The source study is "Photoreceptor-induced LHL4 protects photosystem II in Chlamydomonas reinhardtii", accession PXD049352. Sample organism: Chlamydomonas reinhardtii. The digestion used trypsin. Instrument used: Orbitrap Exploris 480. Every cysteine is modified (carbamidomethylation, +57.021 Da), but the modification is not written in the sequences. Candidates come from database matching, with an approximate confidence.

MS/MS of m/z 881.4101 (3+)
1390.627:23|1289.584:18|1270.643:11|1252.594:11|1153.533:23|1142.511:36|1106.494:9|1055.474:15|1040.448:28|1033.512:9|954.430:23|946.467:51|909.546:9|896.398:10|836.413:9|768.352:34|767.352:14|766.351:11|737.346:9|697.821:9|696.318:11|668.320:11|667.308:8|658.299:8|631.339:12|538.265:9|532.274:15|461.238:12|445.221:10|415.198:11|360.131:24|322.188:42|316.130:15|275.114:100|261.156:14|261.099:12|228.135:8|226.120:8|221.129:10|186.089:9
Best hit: LAHCDVAESGLVTFSTWTETDFR 0.99
PTMs: only the fixed ones
Calculated mass: 2641.2119 Da
Error: -1.3 ppm
Intensity explained: 44%
Cleavages seen: 14 of 22
Species: Chlamydomonas reinhardtii
Termini: one end was not made by the enzyme
Residues the ladder does not order: L1-H3, C4-V6, S9-G10, T20-R23
Peak identities:
b3	322.188
y4	538.265
y5	667.308
b13-18^2+	668.320
b6	696.318
b7	767.352
y6	768.352
b8	896.398
y7	954.430
b10	1040.448
y8	1055.474
y9	1142.511
b11	1153.533
b12	1252.594
y10	1289.584
y11	1390.627